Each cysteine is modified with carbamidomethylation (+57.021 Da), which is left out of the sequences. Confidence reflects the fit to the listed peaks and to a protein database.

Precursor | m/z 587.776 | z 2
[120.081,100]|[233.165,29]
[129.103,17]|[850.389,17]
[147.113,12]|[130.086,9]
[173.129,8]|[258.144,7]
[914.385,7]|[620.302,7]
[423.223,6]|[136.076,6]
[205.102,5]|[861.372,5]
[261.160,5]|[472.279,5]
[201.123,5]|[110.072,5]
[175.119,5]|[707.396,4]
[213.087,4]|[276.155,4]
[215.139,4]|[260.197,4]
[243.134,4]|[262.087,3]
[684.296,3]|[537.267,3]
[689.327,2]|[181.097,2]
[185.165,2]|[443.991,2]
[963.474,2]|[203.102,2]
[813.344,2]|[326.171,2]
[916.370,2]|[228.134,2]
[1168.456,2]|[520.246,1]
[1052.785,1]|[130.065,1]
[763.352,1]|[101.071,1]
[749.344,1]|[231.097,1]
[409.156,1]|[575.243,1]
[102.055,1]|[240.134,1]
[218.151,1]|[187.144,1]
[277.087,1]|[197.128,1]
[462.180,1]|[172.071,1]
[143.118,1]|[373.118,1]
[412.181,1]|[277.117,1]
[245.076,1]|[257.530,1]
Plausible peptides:
* FLTEM[Oxidation]NFEK (99%)
Elemental formula: C53H79N11O17S
Theoretical neutral mass: 1173.5376 Da
Share of listed intensity explained: 74%
Bonds covered: 7 of 8
Source protein: Aminopeptidase (FUT82_05880, A0A0B7GV72)
Protein positions: 199-207
Stretches of unproven order: F1-L2
Peaks accounted for:
imm E: 102.06
imm F: 120.08
y1-H2O: 129.10
y1-NH3: 130.09
y1: 147.11
int(LT-CO): 187.14
int(LT-H2O): 197.13
int(TE-CO): 203.10
int(TE-H2O): 213.09
int(LT): 215.14
int(TE): 231.10
a2: 233.17
y2-H2O: 258.14
b2: 261.16
int(M[Oxidation]N): 262.09
y2: 276.16
int(EM[Oxidation]): 277.09
int(FE): 277.12
int(M[Oxidation]NF): 409.16
y3: 423.22
y4: 537.27
y5-CH4SO: 620.30
y5: 684.30
y6-CH4SO: 749.34
y6: 813.34
y7-CH4SO: 850.39
y7: 914.39
y8-CH4SO: 963.47

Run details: Conditions of this sample: material: cell pellet. Protein cleavage by trypsin. Run on Q Exactive.